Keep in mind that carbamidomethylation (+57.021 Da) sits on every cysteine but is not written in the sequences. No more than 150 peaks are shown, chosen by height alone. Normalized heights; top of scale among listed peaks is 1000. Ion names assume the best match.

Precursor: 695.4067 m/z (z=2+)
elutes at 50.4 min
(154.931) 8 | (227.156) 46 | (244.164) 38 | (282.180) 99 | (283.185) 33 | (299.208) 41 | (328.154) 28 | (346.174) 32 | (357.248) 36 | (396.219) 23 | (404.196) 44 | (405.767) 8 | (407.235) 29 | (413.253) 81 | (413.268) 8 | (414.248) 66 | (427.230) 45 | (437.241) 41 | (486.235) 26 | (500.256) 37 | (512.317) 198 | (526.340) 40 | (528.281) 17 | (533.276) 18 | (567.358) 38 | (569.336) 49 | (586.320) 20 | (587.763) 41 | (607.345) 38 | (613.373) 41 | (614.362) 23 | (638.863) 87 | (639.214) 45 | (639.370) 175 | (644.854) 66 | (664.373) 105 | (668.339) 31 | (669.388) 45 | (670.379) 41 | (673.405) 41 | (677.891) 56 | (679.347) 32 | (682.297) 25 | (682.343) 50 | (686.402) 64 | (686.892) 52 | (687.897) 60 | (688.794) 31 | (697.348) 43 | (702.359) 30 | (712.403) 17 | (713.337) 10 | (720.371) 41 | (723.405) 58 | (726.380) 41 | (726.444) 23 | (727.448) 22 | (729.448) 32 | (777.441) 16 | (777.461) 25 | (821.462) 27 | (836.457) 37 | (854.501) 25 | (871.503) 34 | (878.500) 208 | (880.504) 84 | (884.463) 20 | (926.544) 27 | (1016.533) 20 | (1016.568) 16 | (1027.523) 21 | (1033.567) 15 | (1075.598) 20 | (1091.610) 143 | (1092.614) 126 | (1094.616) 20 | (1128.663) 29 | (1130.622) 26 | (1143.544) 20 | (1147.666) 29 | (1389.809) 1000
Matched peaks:
244.16: y2
357.25: y3
878.50: y8
638.86: y11(2+)
512.32: b4
1033.57: b9
1016.53: b9-NH3
686.40: precursor-H2O(2+)
686.89: precursor-NH3(2+)
1389.81: precursor
What it could be:
* LREISLGYTIPK	high
Modified residues: none
Explained intensity: 37%
Backbone bonds with an ion: 4 of 11
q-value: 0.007

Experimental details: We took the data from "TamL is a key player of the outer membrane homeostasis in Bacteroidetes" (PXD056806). Taxonomy: Flavobacterium johnsoniae. Sample conditions: medium: CYE medium. Proteins were proteolysed with trypsin. Data were collected on timsTOF Pro.